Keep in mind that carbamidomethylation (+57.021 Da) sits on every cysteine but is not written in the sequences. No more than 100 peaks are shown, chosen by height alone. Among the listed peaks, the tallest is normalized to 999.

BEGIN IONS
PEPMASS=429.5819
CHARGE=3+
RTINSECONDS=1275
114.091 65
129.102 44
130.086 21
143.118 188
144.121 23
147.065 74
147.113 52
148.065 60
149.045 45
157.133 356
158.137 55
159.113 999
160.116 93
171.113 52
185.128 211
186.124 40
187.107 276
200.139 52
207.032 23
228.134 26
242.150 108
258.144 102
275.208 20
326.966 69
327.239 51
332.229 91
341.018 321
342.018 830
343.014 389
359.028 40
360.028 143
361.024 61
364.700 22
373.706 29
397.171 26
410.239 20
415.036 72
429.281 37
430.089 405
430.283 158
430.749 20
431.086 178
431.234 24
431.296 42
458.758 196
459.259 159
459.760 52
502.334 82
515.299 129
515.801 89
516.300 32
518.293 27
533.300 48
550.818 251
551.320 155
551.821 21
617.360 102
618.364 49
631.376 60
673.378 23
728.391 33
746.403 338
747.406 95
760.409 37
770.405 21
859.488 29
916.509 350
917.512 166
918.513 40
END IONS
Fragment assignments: 147.113 is y(1), 275.208 is y(2), 332.229 is y(3), 431.296 is y(4), 502.334 is y(5), 617.360 is y(6), 746.403 is y(7), 373.706 is y(7) 2+, 859.488 is y(8), 916.509 is y(9), 458.758 is y(9) 2+, 515.299 is y(10) 2+, 550.818 is y(11) 2+, 187.107 is b(2), 258.144 is b(3), 129.102 is y(1)-H2O, 130.086 is y(1)-NH3, 728.391 is y(7)-H2O, 364.700 is y(7)-H2O 2+, 410.239 is b(5)-H2O, 159.113 is a(2), 143.118 is int VA-CO, 157.133 is int AL-CO, 171.113 is int VA, 185.128 is int AL, 186.124 is int GK, 228.134 is int AVG, 242.150 is int ALG, 144.121 is int VA-CO iso1, 158.137 is int AL-CO iso1, 160.116 is a(2) iso1, 459.259 is y(9) 2+ iso1, 459.760 is y(9) 2+ iso2, 515.801 is y(10) 2+ iso1, 516.300 is y(10) 2+ iso2, 551.320 is y(11) 2+ iso1, 551.821 is y(11) 2+ iso2, 618.364 is y(6) iso1, 747.406 is y(7) iso1, 917.512 is y(9) iso1, 918.513 is y(9) iso2
Best candidate: SVALGIEDAVGKK (confidence 99%)
PTMs: none | Molecular formula: C56H99N15O19 | Theoretical neutral mass: 1285.7242 Da | Precursor error: -0.2 ppm | Explained intensity: 61% | Bond coverage: 11 of 12 | Neutral mass: 1285.724 Da | Order not fixed by the main ion series: S1-V2

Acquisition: Sample conditions: material: biological traces on historical clothing; extract: SDS-PAGE single band, trypsin digest. The protease here was trypsin. Instrument: Orbitrap Astral.